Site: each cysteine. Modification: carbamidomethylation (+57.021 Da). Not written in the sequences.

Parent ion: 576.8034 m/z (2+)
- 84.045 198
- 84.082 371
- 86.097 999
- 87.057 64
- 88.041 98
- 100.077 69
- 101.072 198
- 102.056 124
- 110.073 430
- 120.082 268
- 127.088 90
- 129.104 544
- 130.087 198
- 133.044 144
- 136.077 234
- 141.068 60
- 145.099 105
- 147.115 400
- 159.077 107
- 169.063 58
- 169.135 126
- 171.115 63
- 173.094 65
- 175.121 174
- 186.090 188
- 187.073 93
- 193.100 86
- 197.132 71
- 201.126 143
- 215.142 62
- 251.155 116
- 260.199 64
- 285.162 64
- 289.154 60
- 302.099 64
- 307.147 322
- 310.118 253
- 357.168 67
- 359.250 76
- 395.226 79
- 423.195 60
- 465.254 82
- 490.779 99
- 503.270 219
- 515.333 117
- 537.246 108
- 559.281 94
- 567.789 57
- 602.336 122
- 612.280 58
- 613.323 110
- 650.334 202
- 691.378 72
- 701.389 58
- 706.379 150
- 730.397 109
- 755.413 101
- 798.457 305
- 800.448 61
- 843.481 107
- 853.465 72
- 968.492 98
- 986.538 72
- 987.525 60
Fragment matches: y1 (147.115) | y2 (307.147) | y4 (503.270) | y6 (730.397) | y7 (843.481) | y8^2 (490.779) | b3 (310.118) | b4 (423.195) | b5 (537.246) | b6 (650.334) | y1-H2O (129.104) | y1-NH3 (130.087) | a1 (88.041) | p-H2O^2 (567.789) | immonium K-NH3 (84.082) | immonium L/I (86.097) | immonium N (87.057) | immonium H (110.073) | immonium C(cam) (133.044)
Proposed sequence: DGHLNLPVCK, 99%
Formula: C49H81N15O15S
Precursor mass error: +14.3 ppm
Matched intensity: 50%
Bond coverage: 7 of 9
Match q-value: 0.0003
From protein: General transcription factor 3C polypeptide 1 (GTF3C1, Q12789)
Position in protein: 1991-2000
Measured neutral mass: 1151.592 Da
Cleavage: one end was not made by the enzyme

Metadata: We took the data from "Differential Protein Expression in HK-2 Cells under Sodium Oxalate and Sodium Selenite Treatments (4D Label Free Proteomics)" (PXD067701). Organism of origin: Homo sapiens. Sample details: strain: HK-2; material: cells; treatment: sodium oxalate. Proteolytic enzyme: trypsin. For these measurements the instrument was Q Exactive and fragmentation was done by HCD.